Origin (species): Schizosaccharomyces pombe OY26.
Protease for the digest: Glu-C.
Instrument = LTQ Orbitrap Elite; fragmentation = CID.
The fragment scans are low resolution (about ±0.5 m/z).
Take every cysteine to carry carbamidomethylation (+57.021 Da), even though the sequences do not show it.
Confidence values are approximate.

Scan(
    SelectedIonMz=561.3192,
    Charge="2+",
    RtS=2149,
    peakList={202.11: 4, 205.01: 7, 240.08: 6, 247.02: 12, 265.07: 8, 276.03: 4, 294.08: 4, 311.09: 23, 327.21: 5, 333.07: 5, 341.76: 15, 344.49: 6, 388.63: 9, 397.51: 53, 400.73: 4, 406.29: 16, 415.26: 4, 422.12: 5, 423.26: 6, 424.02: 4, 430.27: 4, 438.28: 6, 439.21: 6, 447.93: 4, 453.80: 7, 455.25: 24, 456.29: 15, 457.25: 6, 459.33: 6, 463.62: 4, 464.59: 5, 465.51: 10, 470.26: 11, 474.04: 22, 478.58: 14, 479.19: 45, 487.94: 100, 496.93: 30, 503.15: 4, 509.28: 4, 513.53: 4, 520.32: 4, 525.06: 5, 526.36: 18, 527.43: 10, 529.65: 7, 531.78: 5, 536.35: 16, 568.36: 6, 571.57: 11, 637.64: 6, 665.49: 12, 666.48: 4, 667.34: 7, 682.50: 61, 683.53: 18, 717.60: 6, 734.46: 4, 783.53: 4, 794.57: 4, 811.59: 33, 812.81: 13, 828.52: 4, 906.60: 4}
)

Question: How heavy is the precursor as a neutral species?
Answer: 1120.624 Da, i.e. (m/z − 1.00728) × 2.

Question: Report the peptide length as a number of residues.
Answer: It has 9 residues.

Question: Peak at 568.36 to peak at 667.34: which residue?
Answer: The gap comes to 98.98. The residue that fits is valine (V), residue mass 99.07.

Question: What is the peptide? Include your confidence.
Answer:
  RGLKVKEYE: secure

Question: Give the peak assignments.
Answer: 311.09 = y2 +YE, 568.36 = y4 +KE, 667.34 = y5 +V, 327.21 = b3 +RGL, 455.25 = b4 +K, 682.50 = b6 +VK, 341.76 = b6++, 811.59 = b7 +E, 406.29 = b7++, 487.94 = b8++ +Y, 422.12 = y3-H2O, 438.28 = b4-NH3, 536.35 = b5-H2O, 665.49 = b6-NH3, 794.57 = b7-NH3, 526.36 = a5, 666.48 = b6-NH3 iso1, 683.53 = b6 iso1

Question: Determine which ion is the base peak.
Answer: The peak at m/z 487.94 is the ion b8++, which here means the first 8 residues (RGLKVKEY), charge 2+.

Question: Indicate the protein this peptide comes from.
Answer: Large ribosomal subunit protein uL5A (rpl1101, P0CT77), residues 82 to 90.